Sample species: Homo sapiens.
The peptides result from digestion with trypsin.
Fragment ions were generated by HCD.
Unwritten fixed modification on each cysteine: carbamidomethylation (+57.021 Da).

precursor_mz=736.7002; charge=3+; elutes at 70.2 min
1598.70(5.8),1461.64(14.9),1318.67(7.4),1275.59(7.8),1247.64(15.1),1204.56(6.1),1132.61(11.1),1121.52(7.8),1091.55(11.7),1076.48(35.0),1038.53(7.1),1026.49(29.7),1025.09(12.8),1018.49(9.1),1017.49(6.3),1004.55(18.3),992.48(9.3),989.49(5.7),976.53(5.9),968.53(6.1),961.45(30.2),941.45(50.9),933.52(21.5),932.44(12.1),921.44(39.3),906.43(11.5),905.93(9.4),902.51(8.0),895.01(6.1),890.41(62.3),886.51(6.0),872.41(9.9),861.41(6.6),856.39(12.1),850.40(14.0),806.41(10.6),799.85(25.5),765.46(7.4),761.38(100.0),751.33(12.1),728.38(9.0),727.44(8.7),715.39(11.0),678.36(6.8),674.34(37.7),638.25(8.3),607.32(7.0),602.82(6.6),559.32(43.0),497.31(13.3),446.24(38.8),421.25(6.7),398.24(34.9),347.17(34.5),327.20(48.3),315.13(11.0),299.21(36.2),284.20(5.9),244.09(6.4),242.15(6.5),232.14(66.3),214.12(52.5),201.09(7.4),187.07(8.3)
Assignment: [Carbamyl]-LGIAVIHGEAQDAESDLVDGR
Confidence: 0.99
Modifications: carbamylation on the N-terminus; Chemical formula: C92H150N28O35; Precursor mass error: -1.4 ppm; Share of listed intensity explained: 79%; Species: Homo sapiens
Fragment assignments: y2 232.14 | y3 347.17 | y4 446.24 | y5 559.32 | y6 674.34 | y7 761.38 | y8 890.41 | y9 961.45 | y10 1076.48 | y12 1275.59 | y14 1461.64 | y15 1598.70 | y15^2+ 799.85 | y16^2+ 856.39 | y17^2+ 905.93 | y18^2+ 941.45 | y20^2+ 1026.49 | b2 214.12 | b3 327.20 | b4 398.24 | b5 497.31 | b9 933.52 | b10 1004.55 | b11 1132.61 | b12 1247.64 | b13 1318.67 | b20^2+ 1017.49 | y8-H2O 872.41 | y18-H2O^2+ 932.44 | a3 299.21 | int(GE) 187.07 | int(EA) 201.09 | int(GIA) 242.15 | int(QD) 244.09 | int(IAV) 284.20 | int(AQD) 315.13 | int(AVIH) 421.25 | y17^2+ isotope 906.43